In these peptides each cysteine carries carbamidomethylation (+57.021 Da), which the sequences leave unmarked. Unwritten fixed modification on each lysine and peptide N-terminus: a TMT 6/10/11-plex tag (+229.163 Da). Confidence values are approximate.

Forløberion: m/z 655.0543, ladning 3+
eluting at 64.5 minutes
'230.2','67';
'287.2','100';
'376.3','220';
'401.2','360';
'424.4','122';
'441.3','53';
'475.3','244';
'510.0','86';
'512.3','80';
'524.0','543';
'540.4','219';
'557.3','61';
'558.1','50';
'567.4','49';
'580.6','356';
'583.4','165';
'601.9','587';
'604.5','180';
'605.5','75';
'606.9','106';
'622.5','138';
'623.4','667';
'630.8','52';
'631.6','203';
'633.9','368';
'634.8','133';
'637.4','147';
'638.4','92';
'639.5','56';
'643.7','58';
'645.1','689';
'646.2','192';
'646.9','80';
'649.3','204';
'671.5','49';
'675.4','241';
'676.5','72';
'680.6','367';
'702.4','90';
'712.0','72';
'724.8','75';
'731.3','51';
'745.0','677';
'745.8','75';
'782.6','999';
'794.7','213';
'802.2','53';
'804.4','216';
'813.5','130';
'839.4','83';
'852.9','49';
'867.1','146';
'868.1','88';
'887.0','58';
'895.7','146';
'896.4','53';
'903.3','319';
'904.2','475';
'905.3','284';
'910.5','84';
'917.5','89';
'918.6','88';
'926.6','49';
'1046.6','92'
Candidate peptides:
1. MKEAQLEAEVK (very strong, 99%)
Modified residues: only the fixed ones | Calculated mass: 1962.1428 Da | Error: -0.9 ppm | Matched intensity: 44% | Cleavages seen: 9 of 10 | Protein: Golgi-associated PDZ and coiled-coil motif-containing protein (GOPC, Q9HD26) | Taxon: Homo sapiens | Residues the ladder does not order: A4-Q5
Explained peaks:
m/z 376.3: y1
m/z 475.3: y2
m/z 604.5: y3
m/z 675.4: y4
m/z 804.4: y5
m/z 917.5: y6
m/z 623.4: y9^2+
m/z 802.2: y10^2+
m/z 424.4: b3^2+
m/z 1046.6: b5
m/z 524.0: b5^2+
m/z 580.6: b6^2+
m/z 645.1: b7^2+
m/z 680.6: b8^2+
m/z 745.0: b9^2+
m/z 794.7: b10^2+
m/z 671.5: b8-H2O^2+
m/z 649.3: prec-H2O^3+
m/z 605.5: y3 isotope
m/z 676.5: y4 isotope

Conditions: Source species: Homo sapiens. Experimental condition: fraction: 5. The digest was prepared with trypsin. The spectra come from Orbitrap Fusion Lumos, and fragmentation was by CID. Fragment masses are of low resolution, good to about 0.5 m/z.